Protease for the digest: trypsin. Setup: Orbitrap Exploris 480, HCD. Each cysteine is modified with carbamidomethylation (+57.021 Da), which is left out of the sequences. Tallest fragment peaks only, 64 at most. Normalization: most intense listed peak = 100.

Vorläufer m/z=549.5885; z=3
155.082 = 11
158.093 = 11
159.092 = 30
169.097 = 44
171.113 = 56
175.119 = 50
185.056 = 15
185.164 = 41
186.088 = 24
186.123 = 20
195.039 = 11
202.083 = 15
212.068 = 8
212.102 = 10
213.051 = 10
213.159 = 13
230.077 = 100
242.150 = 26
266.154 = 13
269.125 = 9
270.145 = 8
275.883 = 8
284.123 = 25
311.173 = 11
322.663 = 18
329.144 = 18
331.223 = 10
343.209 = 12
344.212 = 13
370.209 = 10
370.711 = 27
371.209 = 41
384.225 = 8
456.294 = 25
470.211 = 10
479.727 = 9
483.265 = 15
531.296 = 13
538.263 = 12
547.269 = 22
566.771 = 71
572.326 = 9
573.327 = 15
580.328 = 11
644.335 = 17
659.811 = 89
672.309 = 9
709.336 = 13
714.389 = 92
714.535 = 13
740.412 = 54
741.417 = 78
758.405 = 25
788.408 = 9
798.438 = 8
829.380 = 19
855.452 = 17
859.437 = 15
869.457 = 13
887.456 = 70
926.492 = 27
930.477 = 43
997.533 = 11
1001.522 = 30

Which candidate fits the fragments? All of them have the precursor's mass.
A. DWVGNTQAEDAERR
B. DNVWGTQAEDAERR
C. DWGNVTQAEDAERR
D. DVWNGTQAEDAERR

B, namely DNVWGTQAEDAERR. b and y ions matched to peaks: 5 for A, 10 for B, 5 for C and 6 for D.

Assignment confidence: high, 99%
Identified fragments: 175.12: y1 +R, 331.22: y2 +R, 531.30: y4 +AE, 266.15: y4 2+, 538.26: y9 2+, 566.77: y10 2+ +G, 659.81: y11 2+ +W, 709.34: y12 2+ +V, 230.08: b2 +DN, 329.14: b3 +V, 158.09: y1-NH3, 829.38: y7-NH3, 212.07: b2-H2O, 213.05: b2-NH3, 202.08: a2, 159.09: immonium W